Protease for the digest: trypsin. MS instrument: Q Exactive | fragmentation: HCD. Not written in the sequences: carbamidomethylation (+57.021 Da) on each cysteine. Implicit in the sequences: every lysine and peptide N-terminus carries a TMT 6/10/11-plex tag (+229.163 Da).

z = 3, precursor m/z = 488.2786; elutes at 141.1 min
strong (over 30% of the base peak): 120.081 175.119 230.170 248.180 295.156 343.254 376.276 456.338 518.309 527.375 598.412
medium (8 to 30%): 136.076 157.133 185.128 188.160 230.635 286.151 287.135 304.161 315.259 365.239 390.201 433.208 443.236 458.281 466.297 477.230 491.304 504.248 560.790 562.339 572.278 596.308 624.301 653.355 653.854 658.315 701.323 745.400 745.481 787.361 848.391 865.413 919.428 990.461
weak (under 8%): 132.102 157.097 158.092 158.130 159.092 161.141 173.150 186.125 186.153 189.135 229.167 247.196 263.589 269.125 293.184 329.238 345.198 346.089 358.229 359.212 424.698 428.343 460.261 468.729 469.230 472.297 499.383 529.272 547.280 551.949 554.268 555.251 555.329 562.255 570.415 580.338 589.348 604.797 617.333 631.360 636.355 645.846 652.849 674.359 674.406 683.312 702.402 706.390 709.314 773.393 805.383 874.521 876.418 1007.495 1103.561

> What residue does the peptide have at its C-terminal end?
It is arginine (R).

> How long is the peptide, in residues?
10 residues long.

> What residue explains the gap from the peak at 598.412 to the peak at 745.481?
The gap amounts to 147.069; the matching residue is phenylalanine (F) at residue mass 147.068.

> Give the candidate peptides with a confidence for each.
LLAAFEERER
Confidence: 99%

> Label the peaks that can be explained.
  175.119 y1
  304.161 y2
  460.261 y3
  230.635 y3 2+
  295.156 y4 2+
  865.413 y6
  433.208 y6 2+
  468.729 y7 2+
  1007.495 y8
  504.248 y8 2+
  560.790 y9 2+
  343.254 b1
  456.338 b2
  527.375 b3
  598.412 b4
  745.481 b5
  874.521 b6
  580.338 b8 2+
  158.092 y1-NH3
  286.151 y2-H2O
  287.135 y2-NH3
  443.236 y3-NH3
  572.278 y4-NH3
  701.323 y5-NH3
  848.391 y6-NH3
  424.698 y6-NH3 2+
  919.428 y7-NH3
  990.461 y8-NH3
  315.259 a1
  428.343 a2
  499.383 a3
  570.415 a4
  157.133 internal-LA-CO
  185.128 internal-LA
  120.081 imm. F
  230.170 whole tag
  469.230 y7 2+ M+1

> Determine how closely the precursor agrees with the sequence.
The expected m/z is 488.2787, making the error -0.2 ppm.